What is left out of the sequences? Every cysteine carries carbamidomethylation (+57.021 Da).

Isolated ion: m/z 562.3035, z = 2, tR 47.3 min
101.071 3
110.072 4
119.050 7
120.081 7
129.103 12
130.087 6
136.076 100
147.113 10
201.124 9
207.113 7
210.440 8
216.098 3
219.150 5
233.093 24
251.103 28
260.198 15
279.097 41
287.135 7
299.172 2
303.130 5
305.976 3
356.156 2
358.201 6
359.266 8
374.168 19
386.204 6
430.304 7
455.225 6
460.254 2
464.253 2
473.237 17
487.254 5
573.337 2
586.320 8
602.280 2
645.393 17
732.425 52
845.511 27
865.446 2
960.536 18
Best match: YDISSQAVIK
Certainty: confident, 99%
PTMs: none | Chemical formula: C50H82N12O17 | Precursor error: +0.3 ppm | Share of listed intensity explained: 78% | Bonds covered: 8 of 9 | Protein's organism: Clostridioides difficile | Residues the ladder does not order: S5-Q6
Peak labels: 101.071: imm Q, 129.103: y1-H2O, 130.087: y1-NH3, 136.076: imm Y, 147.113: y1, 201.124: int(IS), 216.098: int(SQ), 251.103: a2, 260.198: y2, 279.097: b2, 287.135: int(SQA), 299.172: int(QAV), 303.130: int(SSQ), 358.201: y7-NH3 2+, 359.266: y3, 374.168: b3-H2O, 386.204: int(SQAV), 430.304: y4, 645.393: y6, 732.425: y7, 845.511: y8, 960.536: y9

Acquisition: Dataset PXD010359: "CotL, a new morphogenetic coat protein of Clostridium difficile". Sample: Clostridioides difficile 630. Digestion protease: trypsin. Setup: Q Exactive HF, HCD.